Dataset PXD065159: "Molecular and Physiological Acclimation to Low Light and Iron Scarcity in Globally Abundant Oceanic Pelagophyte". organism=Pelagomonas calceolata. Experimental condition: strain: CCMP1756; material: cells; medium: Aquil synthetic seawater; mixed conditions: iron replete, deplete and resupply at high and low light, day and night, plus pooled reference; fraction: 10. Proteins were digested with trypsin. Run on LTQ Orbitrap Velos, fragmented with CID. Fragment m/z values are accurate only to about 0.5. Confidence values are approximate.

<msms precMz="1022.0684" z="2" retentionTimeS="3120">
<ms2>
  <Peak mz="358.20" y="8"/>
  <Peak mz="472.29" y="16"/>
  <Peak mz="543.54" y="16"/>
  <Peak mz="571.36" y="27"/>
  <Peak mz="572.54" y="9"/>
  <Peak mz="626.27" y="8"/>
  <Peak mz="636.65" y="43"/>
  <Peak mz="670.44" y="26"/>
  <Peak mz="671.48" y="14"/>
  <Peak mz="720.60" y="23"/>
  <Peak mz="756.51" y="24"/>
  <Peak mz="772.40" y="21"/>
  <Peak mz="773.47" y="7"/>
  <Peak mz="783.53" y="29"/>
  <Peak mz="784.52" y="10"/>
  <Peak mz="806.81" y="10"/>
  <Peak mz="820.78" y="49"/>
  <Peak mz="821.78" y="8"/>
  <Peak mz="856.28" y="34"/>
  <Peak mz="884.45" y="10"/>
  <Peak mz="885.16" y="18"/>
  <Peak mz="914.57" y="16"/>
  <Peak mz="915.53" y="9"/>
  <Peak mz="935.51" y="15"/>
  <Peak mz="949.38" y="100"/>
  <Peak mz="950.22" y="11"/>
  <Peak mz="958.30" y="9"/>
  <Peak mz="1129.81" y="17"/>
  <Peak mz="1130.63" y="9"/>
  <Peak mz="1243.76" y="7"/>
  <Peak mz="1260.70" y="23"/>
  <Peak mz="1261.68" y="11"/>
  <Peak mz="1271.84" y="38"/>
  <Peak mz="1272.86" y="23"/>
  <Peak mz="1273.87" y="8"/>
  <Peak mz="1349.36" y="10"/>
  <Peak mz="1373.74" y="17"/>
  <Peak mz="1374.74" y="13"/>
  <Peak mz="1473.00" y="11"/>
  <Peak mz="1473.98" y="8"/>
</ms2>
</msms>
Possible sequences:
- [TMT6plex]-QNVVIMK[TMT6plex]PAAEAGEQ (prob. 99%)
Mods: a TMT 6/10/11-plex tag on the N-terminus and a TMT 6/10/11-plex tag on K7
Formula: C83[13C]8H153N21[15N]2O27S
Precursor mass error: -0.7 ppm
Explained intensity: 80%
From protein: SnoaL-like domain-containing protein (PECAL_5P25880, A0A8J2SYK6)
Position in protein: 251-265
Taxon: Pelagomonas calceolata
Precursor neutral mass: 2042.122 Da
Residues the ladder does not order: P8-A9, A10-E11, G13-E14
Ion assignments: y8 at 772.40, y9 at 1129.81, y10 at 1260.70, y11 at 1373.74, y12 at 1473.00, b1 at 358.20, b2 at 472.29, b3 at 571.36, b4 at 670.44, b5 at 783.53, b6 at 914.57, b7 at 1271.84, b7²⁺ at 636.65, b9²⁺ at 720.60, b11²⁺ at 820.78, b12²⁺ at 856.28, b14²⁺ at 949.38, b3 M+1 at 572.54, b4 M+1 at 671.48, y8 M+1 at 773.47, b5 M+1 at 784.52, b6 M+1 at 915.53, y9 M+1 at 1130.63, y10 M+1 at 1261.68, b7 M+1 at 1272.86, y11 M+1 at 1374.74, y12 M+1 at 1473.98